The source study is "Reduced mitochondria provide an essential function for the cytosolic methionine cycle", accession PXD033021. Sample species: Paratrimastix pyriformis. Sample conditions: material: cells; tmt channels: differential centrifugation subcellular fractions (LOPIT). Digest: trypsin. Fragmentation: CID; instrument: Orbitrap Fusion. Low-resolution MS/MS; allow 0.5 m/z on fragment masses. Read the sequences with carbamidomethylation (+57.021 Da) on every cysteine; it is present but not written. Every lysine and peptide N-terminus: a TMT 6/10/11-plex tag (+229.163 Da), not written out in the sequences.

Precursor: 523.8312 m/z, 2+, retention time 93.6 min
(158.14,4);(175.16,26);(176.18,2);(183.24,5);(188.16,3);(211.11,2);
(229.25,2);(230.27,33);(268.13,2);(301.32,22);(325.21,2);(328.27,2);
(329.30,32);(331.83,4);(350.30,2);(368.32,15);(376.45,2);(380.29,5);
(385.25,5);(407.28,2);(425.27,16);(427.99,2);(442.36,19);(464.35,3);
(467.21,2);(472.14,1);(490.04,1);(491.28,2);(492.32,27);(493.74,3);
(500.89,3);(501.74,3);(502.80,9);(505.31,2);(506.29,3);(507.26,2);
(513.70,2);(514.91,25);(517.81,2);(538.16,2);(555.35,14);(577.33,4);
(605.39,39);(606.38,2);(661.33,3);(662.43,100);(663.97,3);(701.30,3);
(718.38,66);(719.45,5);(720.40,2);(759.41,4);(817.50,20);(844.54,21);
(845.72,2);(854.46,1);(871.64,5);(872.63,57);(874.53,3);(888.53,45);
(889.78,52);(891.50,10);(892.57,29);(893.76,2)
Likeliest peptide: VYLGPLR (99%)
Mods: only the fixed ones
Molecular formula: C47[13C]4H84N11[15N]O11
Calculated monoisotopic mass: 1045.6487 Da
Backbone bonds with an ion: 6 of 6
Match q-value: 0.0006
Precursor neutral mass: 1045.648 Da
Labelled peaks:
158.14,y(1)-NH3
175.16,y(1)
301.32,a(1)
329.30,b(1)
368.32,y(3)-NH3
385.25,y(3)
425.27,y(4)-NH3
442.36,y(4)
464.35,a(2)
492.32,b(2)
514.91,precursor-H2O 2+
555.35,y(5)
577.33,a(3)
605.39,b(3)
606.38,b(3) iso1
662.43,b(4)
718.38,y(6)
719.45,y(6) iso1
759.41,b(5)
844.54,a(6)
872.63,b(6)